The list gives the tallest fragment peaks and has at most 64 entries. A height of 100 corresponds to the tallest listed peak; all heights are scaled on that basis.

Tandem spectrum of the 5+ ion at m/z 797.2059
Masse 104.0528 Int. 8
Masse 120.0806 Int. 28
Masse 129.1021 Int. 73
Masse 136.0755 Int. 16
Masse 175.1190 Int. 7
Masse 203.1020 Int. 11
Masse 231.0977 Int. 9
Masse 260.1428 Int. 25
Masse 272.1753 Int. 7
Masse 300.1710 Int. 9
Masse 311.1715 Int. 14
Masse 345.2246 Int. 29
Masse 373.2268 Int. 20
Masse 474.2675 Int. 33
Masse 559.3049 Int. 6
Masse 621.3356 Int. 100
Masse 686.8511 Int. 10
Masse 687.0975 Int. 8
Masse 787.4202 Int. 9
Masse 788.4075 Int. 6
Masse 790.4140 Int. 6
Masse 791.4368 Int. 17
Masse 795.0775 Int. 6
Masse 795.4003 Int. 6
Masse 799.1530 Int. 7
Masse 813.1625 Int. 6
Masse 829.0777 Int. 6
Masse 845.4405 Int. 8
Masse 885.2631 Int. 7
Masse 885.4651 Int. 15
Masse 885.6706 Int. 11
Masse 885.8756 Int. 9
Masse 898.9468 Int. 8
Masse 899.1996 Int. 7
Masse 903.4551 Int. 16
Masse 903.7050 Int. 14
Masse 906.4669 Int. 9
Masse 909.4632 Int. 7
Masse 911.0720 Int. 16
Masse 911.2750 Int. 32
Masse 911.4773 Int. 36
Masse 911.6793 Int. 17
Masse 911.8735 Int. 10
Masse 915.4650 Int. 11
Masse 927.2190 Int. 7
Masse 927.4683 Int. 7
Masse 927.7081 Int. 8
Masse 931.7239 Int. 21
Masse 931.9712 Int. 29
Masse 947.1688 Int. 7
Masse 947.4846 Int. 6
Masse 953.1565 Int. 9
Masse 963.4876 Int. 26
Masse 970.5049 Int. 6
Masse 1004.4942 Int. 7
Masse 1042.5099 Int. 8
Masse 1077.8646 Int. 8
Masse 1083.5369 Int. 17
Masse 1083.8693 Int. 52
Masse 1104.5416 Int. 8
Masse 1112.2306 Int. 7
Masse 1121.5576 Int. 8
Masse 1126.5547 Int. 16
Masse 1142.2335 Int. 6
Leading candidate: MKIWLDGKLVEQEEAKTSVFDHGTLYGDGIFEGIR, 90%
Modified residues: none
Formula: C180H277N45O55S
Precursor mass error: -1.3 ppm
Share of listed intensity explained: 47%
Backbone bonds with an ion: 14 of 34
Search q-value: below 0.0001
From protein: Branched-chain-amino-acid aminotransferase (ilvE, B2UQ25)
Species: Akkermansia muciniphila
Order not shown by the fragments: M1-K2, L5-D6, G7-K16, T17-L25, G33-I34
Peak annotations: 175.1190 -> y1, 345.2246 -> y3, 474.2675 -> y4, 621.3356 -> y5, 311.1715 -> y5^2, 791.4368 -> y7, 906.4669 -> y8, 963.4876 -> y9, 1126.5547 -> y10, 1042.5099 -> y19^2, 260.1428 -> b2, 373.2268 -> b3, 559.3049 -> b4, 787.4202 -> b6, 1083.5369 -> b29^3, 272.1753 -> IW-28 internal, 300.1710 -> IW internal, 104.0528 -> M immonium, 120.0806 -> F immonium, 136.0755 -> Y immonium, 1083.8693 -> b29^3 M+1

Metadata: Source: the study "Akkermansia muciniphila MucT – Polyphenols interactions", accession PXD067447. Organism: Akkermansia muciniphila ATCC BAA-835. Experimental condition: strain: MucT (ATCC BAA-835); material: cells; medium: basal medium; treatment: vehicle control; time: 21 h. Proteolysis was carried out with trypsin. Acquisition details: instrument Orbitrap Exploris 480, fragmentation HCD.